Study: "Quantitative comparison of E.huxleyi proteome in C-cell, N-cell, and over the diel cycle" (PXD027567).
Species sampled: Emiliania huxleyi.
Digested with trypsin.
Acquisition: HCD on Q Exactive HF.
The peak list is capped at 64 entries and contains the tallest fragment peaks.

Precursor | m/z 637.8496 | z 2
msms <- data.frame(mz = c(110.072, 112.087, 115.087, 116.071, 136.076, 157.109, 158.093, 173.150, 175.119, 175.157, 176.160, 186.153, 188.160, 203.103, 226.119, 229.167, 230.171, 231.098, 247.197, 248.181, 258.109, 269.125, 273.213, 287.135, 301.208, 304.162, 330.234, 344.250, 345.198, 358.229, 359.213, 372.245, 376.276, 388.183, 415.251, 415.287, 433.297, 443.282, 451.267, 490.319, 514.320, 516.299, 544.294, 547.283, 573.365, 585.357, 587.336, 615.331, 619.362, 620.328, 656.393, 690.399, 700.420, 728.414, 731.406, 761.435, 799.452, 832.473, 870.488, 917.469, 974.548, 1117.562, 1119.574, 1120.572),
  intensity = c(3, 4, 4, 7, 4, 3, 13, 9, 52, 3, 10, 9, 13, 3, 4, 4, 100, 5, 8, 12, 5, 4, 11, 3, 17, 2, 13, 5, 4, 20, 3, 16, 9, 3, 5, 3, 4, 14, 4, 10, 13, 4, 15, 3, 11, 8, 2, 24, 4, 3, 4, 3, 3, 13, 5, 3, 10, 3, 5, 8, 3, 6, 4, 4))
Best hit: [TMT6plex]-QGEALAATER
Estimated probability: 0.99
Not ruled out: -
Modifications: a TMT 6/10/11-plex tag on the N-terminus | Calculated monoisotopic mass: 1273.6829 Da | Mass error: +1.4 ppm | Bond coverage: 9 of 9 | Residues the ladder does not order: none
Annotated peaks:
m/z 175.119: y1
m/z 304.162: y2
m/z 547.283: y5
m/z 731.406: y7
m/z 917.469: y9
m/z 358.229: b1
m/z 415.251: b2
m/z 544.294: b3
m/z 615.331: b4
m/z 728.414: b5
m/z 799.452: b6
m/z 870.488: b7
m/z 157.109: y1-H2O
m/z 158.093: y1-NH3
m/z 287.135: y2-NH3
m/z 388.183: y3-NH3
m/z 330.234: a1
m/z 516.299: a3
m/z 587.336: a4
m/z 700.420: a5
m/z 258.109: int GEA
m/z 112.087: immonium R-NH3
m/z 230.171: cleaved tag